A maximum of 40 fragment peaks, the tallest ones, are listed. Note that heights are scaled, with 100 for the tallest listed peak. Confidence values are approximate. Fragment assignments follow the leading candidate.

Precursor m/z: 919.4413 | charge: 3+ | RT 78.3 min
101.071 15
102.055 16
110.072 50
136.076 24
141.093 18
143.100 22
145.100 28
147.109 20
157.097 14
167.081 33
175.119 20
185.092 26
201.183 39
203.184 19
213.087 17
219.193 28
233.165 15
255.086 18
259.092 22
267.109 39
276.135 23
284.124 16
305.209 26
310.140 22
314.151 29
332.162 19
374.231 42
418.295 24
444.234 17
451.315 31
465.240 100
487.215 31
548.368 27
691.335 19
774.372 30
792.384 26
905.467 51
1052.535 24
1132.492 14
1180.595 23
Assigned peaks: imm(Q) 101.071, y1-H2O 102.055, imm(H) 110.072, tag ion 305.209, internal PSF-H2O 314.151, internal PSF 332.162, b1 465.240, y4 487.215, b3 691.335, b4-H2O 774.372, b4 792.384, b5 905.467, b6 1052.535, y11 1132.492, b7 1180.595
Candidates, best first:
1) [iTRAQ8plex]-C[Carbamidomethyl]PETLFQPSFIGMESAGIHETT - 90%
PTMs: an iTRAQ 8-plex tag on the N-terminus and carbamidomethylation on C1
Molecular formula: C114[13C]7H186N29[15N]O39S2
Calculated mass: 2755.3140 Da
Precursor error: -4.3 ppm
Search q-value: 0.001
Neutral mass: 2755.302 Da
Specificity: one end was not made by the enzyme
Order not fixed by the main ion series: P2-E3, P8-I11, G12-I18, H19-T22

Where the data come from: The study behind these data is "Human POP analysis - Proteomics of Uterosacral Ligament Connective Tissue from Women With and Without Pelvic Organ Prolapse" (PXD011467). The sample analysed here came from Homo sapiens. Conditions of this sample: material: uterosacral ligament connective tissue. Proteins were digested with trypsin. Acquisition instrument: Q Exactive.